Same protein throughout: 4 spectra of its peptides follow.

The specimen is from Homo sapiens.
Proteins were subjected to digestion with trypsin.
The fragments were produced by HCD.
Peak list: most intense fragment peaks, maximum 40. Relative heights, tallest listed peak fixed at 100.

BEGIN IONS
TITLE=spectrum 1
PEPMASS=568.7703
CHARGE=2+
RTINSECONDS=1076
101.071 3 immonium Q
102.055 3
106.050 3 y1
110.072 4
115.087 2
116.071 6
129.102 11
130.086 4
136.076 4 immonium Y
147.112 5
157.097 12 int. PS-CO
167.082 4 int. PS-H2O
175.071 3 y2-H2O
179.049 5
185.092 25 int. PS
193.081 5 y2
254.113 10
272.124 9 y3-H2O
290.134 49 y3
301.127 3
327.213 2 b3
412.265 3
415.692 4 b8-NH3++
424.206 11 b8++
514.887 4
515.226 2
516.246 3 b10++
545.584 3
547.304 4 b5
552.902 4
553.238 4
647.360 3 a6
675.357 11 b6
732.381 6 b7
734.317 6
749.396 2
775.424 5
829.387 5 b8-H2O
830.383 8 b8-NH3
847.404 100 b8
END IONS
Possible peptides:
1. IGRGYQGDPSS - 99%

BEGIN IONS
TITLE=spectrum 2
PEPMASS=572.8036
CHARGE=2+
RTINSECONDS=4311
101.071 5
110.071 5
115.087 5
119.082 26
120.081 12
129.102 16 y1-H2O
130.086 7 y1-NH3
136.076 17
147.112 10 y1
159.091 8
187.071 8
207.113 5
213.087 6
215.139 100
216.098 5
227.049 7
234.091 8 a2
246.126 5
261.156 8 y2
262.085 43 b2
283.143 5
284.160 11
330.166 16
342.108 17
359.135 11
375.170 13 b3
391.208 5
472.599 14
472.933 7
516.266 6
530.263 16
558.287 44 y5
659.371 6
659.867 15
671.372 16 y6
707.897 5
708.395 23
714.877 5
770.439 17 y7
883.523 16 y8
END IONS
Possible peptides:
1. TC[+57.0215]IVLPAENK - 99%

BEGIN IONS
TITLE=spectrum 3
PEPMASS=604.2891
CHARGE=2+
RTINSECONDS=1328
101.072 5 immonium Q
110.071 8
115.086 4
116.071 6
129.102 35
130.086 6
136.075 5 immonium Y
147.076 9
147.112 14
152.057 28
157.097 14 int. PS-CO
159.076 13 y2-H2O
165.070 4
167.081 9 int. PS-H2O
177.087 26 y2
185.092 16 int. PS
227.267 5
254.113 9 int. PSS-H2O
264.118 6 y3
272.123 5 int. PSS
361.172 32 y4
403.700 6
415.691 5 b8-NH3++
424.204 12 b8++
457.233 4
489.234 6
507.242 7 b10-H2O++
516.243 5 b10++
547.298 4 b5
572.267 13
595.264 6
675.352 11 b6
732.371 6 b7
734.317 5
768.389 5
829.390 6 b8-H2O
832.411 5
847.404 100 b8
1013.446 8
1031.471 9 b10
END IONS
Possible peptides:
1. IGRGYQGDPSSA - 99%

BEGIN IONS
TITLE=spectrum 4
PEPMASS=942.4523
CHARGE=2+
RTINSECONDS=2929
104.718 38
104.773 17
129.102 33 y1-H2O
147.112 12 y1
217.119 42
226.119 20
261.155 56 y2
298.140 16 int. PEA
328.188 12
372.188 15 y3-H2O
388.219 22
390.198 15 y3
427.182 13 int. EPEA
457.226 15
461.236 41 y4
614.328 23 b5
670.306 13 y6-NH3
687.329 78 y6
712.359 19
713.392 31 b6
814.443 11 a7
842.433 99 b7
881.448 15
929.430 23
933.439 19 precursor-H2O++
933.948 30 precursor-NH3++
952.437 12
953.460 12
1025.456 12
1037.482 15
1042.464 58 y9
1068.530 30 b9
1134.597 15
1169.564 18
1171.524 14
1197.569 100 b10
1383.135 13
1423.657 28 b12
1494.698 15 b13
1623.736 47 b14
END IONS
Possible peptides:
1. SRQLEVEPEEPEAENK - 99%

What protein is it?
Lon protease homolog, mitochondrial (LONP1, P36776).

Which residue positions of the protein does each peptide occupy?
SRQLEVEPEEPEAENK (217-232), IGRGYQGDPSS (595-605), IGRGYQGDPSSA (595-606), TCIVLPAENK (908-917).

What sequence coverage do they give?
Out of 959 residues, 38; that is 4%.